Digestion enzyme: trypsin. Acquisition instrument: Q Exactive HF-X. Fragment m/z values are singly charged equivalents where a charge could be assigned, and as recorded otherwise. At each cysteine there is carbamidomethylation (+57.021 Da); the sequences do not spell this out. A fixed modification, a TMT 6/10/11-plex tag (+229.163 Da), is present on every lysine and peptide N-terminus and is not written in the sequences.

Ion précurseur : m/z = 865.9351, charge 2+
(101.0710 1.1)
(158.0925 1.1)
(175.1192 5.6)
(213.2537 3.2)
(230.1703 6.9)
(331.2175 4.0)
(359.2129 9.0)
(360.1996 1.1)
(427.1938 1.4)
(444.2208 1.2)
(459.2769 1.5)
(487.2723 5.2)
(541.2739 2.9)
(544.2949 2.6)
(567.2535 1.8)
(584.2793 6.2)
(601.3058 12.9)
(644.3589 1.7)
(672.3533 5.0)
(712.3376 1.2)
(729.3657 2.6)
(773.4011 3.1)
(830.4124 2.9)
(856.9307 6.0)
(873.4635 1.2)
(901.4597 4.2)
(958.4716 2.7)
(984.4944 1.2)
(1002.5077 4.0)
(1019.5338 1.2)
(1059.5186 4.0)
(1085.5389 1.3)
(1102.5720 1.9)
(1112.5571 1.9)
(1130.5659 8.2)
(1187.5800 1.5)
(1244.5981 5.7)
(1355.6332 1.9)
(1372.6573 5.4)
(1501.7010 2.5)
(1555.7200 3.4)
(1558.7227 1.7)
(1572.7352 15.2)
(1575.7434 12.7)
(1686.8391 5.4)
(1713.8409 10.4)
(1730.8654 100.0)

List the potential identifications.
EQGQTQTQPGSGQR
Reliability: almost certain, 99%

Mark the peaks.
175.1192 = y(1)+ +R, 360.1996 = y(3)+ +GQ, 601.3058 = y(6)+ +PGS, 729.3657 = y(7)+ +Q, 830.4124 = y(8)+ +T, 958.4716 = y(9)+ +Q, 1059.5186 = y(10)+ +T, 1187.5800 = y(11)+ +Q, 1244.5981 = y(12)+ +G, 1372.6573 = y(13)+ +Q, 359.2129 = b(1)+ +E, 487.2723 = b(2)+ +Q, 544.2949 = b(3)+ +G, 672.3533 = b(4)+ +Q, 773.4011 = b(5)+ +T, 901.4597 = b(6)+ +Q, 1002.5077 = b(7)+ +T, 1130.5659 = b(8)+ +Q, 158.0925 = y(1)-NH3+, 584.2793 = y(6)-NH3+, 712.3376 = y(7)-NH3+, 1355.6332 = y(13)-NH3+, 984.4944 = b(7)-H2O+, 1112.5571 = b(8)-H2O+, 331.2175 = a(1)+, 459.2769 = a(2)+, 644.3589 = a(4)+, 873.4635 = a(6)+, 1102.5720 = a(8)+, 856.9307 = parent-H2O++, 1730.8654 = parent+, 427.1938 = int PGSGQ, 101.0710 = immonium Q, 230.1703 = tag ion

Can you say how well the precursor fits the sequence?
The calculated m/z equals 865.9346; accordingly, the error equals +0.6 ppm.

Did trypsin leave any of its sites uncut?
The peptide contains none.

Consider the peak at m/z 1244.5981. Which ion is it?
m/z 1244.5981, ion y(12)+, the last 12 residues (GQTQTQPGSGQR), charge 1+.